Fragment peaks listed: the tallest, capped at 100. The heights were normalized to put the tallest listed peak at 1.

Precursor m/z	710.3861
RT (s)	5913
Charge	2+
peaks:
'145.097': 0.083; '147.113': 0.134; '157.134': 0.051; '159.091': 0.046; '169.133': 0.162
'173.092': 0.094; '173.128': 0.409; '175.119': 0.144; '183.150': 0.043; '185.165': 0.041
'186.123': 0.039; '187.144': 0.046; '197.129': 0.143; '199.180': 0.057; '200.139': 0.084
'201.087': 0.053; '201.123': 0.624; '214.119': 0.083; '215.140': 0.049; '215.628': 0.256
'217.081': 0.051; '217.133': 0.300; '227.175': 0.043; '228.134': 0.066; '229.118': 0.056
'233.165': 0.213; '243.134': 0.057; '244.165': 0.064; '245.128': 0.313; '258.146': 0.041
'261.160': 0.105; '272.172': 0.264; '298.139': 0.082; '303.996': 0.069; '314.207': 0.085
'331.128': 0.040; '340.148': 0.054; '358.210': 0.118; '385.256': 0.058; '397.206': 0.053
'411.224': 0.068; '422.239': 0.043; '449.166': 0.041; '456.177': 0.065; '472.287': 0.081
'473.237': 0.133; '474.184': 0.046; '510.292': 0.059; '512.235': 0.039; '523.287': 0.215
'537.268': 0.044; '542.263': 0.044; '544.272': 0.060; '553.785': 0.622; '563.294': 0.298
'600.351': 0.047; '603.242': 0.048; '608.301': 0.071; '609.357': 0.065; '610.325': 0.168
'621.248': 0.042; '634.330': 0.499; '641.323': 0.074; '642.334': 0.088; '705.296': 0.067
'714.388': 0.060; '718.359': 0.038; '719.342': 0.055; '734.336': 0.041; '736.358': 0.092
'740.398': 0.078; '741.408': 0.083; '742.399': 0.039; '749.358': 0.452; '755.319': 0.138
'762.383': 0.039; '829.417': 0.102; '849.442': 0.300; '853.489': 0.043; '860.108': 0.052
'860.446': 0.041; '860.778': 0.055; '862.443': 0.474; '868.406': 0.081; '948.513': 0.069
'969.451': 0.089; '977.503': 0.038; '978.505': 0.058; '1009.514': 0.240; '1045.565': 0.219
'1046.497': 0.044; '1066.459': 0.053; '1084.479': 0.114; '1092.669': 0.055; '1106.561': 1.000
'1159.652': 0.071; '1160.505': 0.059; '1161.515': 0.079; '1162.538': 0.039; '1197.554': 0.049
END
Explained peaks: 175.119 [y1+] | 563.294 [y4+] | 634.330 [y5+] | 749.358 [y6+] | 862.443 [y7+] | 1009.514 [y8+] | 1106.561 [y9+] | 553.785 [y9++] | 610.325 [y10++] | 201.123 [b2+] | 314.207 [b3+] | 173.128 [a2+] | 199.180 [internal LL-CO] | 217.133 [internal PF-CO] | 227.175 [internal LL] | 229.118 [internal LD] | 233.165 [internal FL-CO] | 245.128 [internal PF] | 261.160 [internal FL] | 358.210 [internal LPF] | 397.206 [internal LDAP] | 473.237 [internal PFLD]
Ranking:
1. SLLPFLDAPYQR 99%
PTMs: none
Formula: C67H102N16O18
Precursor error: +1.3 ppm
Explained intensity: 52%
Protein's organism: Bos taurus
Observed mass: 1418.758 Da
Probable co-eluting peptide: MPAEIVVLLDSEDNQSLPR (3+, m/z 709.37): 272.172 [y2+] | 385.256 [y3+] | 472.287 [y4+] | 542.263 [b5+] | 714.388 [y6+] | 740.398 [b7+] | 829.417 [y7+] | 853.489 [b8+]

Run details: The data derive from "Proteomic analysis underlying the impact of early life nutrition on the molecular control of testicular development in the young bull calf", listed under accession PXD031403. Species sampled: Bos taurus. Sample conditions: material: testes parenchyma. Digestion: trypsin. The instrument in this experiment was Q Exactive; ions were fragmented by HCD.